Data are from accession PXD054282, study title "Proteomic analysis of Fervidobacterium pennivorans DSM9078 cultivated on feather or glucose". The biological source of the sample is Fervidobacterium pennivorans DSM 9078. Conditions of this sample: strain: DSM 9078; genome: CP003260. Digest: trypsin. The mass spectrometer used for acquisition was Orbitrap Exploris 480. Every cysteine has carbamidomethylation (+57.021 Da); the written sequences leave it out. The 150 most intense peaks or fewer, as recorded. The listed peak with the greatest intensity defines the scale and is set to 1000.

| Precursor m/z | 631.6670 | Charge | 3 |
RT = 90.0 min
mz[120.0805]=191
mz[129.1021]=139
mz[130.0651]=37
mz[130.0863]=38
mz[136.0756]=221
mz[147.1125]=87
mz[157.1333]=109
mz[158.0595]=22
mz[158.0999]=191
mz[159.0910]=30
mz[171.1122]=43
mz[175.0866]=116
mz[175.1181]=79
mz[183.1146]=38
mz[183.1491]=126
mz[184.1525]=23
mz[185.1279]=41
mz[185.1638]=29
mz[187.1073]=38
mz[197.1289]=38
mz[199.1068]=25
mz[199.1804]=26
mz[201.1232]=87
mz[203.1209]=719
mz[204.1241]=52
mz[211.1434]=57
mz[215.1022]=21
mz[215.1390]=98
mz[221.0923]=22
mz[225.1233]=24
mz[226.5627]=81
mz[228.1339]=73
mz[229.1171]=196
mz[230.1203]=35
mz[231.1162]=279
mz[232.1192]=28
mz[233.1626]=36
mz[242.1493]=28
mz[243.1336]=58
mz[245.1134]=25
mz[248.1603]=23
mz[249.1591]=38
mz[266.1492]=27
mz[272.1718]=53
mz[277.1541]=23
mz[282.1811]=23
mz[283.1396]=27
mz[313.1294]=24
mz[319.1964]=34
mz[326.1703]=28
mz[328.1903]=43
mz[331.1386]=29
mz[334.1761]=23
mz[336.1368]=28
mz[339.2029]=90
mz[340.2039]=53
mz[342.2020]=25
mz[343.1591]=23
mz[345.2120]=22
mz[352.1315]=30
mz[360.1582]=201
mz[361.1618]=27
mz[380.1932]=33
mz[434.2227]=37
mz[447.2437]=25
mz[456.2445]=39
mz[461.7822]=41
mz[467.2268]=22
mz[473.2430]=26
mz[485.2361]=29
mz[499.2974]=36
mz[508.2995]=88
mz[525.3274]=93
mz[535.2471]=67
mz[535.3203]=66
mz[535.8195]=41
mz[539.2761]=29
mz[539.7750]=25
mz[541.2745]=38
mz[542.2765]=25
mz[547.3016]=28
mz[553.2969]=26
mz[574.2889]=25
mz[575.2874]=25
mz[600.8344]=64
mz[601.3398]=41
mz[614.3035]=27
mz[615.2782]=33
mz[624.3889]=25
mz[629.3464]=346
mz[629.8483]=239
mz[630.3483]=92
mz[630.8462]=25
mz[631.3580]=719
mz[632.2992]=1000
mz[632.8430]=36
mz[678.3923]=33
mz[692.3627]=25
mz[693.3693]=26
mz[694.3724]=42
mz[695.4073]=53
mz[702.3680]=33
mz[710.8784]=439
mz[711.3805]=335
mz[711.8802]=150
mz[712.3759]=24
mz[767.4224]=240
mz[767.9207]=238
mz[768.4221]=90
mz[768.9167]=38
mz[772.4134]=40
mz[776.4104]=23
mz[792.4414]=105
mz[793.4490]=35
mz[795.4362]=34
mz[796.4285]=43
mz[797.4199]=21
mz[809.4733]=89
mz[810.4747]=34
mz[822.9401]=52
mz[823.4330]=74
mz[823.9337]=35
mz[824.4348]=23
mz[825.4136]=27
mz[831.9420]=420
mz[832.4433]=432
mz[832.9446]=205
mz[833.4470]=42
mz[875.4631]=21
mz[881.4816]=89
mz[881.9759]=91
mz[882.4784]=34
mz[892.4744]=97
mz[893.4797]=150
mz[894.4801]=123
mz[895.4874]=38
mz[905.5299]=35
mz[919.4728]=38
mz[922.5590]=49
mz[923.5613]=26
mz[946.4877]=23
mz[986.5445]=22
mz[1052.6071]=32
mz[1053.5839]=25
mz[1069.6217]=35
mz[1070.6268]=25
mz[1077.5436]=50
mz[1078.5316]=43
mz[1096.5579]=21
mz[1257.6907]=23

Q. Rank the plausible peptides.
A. MVELYGMFINAVPRPR
Posterior probability: 99%
Next best: none found

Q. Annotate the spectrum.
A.
120.0805: immonium F
136.0756: immonium Y
171.1122: int. AV
175.1181: y1+
197.1289: int. VP
201.1232: int. VE-CO
203.1209: a2+
204.1241: a2+ 13C
215.1390: int. EL-CO
221.0923: int. YG
225.1233: int. EL-H2O
228.1339: int. IN
229.1171: int. VE
230.1203: int. VE 13C
231.1162: b2+
232.1192: b2+ 13C
243.1336: int. EL
249.1591: int. LY-CO
272.1718: y2+
277.1541: int. LY
334.1761: int. LYG
336.1368: int. GMF
342.2020: int. VEL
352.1315: int. YGM
360.1582: b3+
361.1618: b3+ 13C
461.7822: y8++
473.2430: b4+
508.2995: y4-NH3+
525.3274: y4+
535.3203: y9++
535.8195: y9++ 13C
600.8344: y10++
601.3398: y10++ 13C
624.3889: y5+
629.3464: y11++
629.8483: y11++ 13C
630.3483: y11++ 13C2
630.8462: y11++ 13C3
702.3680: y12-NH3++
710.8784: y12++
711.3805: y12++ 13C
711.8802: y12++ 13C2
712.3759: y12++ 13C3
767.4224: y13++
767.9207: y13++ 13C
768.4221: y13++ 13C2
768.9167: y13++ 13C3
792.4414: y7-NH3+
793.4490: y7-NH3+ 13C
809.4733: y7+
810.4747: y7+ 13C
822.9401: y14-H2O++
823.4330: y14-NH3++
823.9337: y14-NH3++ 13C
824.4348: y14-NH3++ 13C2
831.9420: y14++
832.4433: y14++ 13C
832.9446: y14++ 13C2
833.4470: y14++ 13C3
881.4816: y15++
881.9759: y15++ 13C
882.4784: y15++ 13C2
905.5299: y8-NH3+
922.5590: y8+
923.5613: y8+ 13C
1052.6071: y9-NH3+
1069.6217: y9+
1070.6268: y9+ 13C
1257.6907: y11+

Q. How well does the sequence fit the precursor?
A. Theory gives m/z 631.6673; the error is then -0.5 ppm.

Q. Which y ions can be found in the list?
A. y1, y2, y4, y5, y7, y8, y9, y10, y11, y12, y13, y14 and y15.